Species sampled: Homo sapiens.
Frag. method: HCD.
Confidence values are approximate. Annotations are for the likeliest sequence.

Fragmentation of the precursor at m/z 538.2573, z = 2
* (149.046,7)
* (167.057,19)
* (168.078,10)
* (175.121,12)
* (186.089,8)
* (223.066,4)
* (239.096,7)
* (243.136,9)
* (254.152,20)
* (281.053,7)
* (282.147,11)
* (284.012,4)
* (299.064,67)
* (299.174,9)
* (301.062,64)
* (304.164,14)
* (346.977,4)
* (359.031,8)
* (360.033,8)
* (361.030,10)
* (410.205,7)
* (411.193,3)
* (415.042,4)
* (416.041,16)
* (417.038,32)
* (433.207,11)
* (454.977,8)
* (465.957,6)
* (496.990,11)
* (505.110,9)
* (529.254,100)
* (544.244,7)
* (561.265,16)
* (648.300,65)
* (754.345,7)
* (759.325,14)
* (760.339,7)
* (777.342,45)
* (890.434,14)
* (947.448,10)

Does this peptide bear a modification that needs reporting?
No modification to report.

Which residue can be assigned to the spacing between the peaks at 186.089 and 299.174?
Subtraction gives 113.085, which matches the residue mass of leucine or isoleucine (L/I) (113.084).

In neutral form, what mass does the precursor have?
1074.500 Da; that is (m/z − 1.00728) times 2.

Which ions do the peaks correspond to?
168.078,b2-H2O
175.121,y1
186.089,b2
243.136,int IE
282.147,b3-NH3
299.174,b3
304.164,y2
410.205,b4-H2O
411.193,b4-NH3
433.207,y3
529.254,prec-H2O^2
544.244,y4-NH3
561.265,y4
648.300,y5
754.345,b7-H2O
759.325,y6-H2O
777.342,y6
890.434,y7
947.448,y8

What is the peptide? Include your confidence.
QGIESQEER 0.99

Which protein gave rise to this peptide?
Serine/threonine-protein kinase 40 (STK40, Q8N2I9), residues 76 to 84.